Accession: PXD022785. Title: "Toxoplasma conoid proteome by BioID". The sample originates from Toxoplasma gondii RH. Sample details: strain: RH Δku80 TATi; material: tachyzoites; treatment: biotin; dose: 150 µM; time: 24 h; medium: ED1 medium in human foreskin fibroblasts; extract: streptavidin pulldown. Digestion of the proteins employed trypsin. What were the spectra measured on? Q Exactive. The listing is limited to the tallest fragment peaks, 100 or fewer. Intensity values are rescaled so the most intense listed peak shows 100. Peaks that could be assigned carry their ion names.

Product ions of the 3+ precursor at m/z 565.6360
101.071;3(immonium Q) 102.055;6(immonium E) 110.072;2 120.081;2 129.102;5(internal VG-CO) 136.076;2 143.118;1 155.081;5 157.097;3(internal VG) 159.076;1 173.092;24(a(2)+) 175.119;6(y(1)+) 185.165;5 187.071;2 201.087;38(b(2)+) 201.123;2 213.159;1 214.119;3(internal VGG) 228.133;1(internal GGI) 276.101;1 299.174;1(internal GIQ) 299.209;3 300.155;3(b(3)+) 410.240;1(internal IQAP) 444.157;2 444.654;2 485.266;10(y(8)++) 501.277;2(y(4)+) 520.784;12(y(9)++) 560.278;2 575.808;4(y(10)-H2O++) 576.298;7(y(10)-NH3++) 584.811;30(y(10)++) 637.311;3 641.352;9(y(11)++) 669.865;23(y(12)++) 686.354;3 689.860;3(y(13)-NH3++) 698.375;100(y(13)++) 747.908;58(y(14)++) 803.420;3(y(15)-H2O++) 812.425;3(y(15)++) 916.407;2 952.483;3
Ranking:
#1 AEVGGIQAPSQRPTQR (99%)
PTMs: none
Formula: C70H119N25O24
Theoretical neutral mass: 1693.8860 Da
Precursor mass error: +0.1 ppm
Backbone bonds with an ion: 10 of 15
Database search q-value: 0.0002